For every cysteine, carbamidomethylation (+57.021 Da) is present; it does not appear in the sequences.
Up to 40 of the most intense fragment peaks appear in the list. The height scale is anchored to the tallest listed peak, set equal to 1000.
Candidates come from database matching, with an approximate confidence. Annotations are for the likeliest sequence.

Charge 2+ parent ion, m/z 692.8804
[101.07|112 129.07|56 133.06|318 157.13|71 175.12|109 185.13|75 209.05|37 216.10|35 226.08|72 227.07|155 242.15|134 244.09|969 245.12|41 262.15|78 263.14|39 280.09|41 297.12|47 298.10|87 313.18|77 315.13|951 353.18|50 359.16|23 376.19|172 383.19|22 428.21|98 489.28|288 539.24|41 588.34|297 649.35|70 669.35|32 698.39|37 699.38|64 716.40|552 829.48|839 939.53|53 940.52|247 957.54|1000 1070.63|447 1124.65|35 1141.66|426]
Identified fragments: [(101.07, "imm Q"), (157.13, "internal-AL-CO"), (175.12, "y1+"), (185.13, "internal-AL"), (216.10, "a2+"), (226.08, "b2-H2O+"), (227.07, "b2-NH3+"), (242.15, "internal-LQ"), (244.09, "b2+"), (245.12, "y2-NH3+"), (262.15, "y2+"), (297.12, "b3-H2O+"), (298.10, "b3-NH3+"), (313.18, "internal-QAL"), (315.13, "b3+"), (359.16, "y3-NH3+"), (376.19, "y3+"), (428.21, "b4+"), (489.28, "y4+"), (539.24, "b5-NH3+"), (588.34, "y5+"), (669.35, "b6+"), (698.39, "y6-H2O+"), (699.38, "y6-NH3+"), (716.40, "y6+"), (829.48, "y7+"), (939.53, "y8-H2O+"), (940.52, "y8-NH3+"), (957.54, "y8+"), (1070.63, "y9+"), (1124.65, "y10-NH3+"), (1141.66, "y10+")]
Leading candidate: DQALQLQVLNSR [very high]
PTMs: none; Elemental formula: C58H101N19O20; Precursor mass error: -0.6 ppm; Cleavages seen: 10 of 11; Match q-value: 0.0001; Protein: Multimerin-1 (MMRN1, Q13201); Residues: 891-902; Species: Homo sapiens; Measured neutral mass: 1383.746 Da

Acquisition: Taxonomy: Homo sapiens. Recorded for this sample: strain: peripheral blood mononuclear cells; material: whole cell lysate; extract: affinity pull-down on immobilised UNC0965 (biotinylated UNC0638). Proteins were proteolysed with trypsin. Run on Q Exactive. Fragment m/z values are singly charged equivalents where a charge could be assigned, and as recorded otherwise.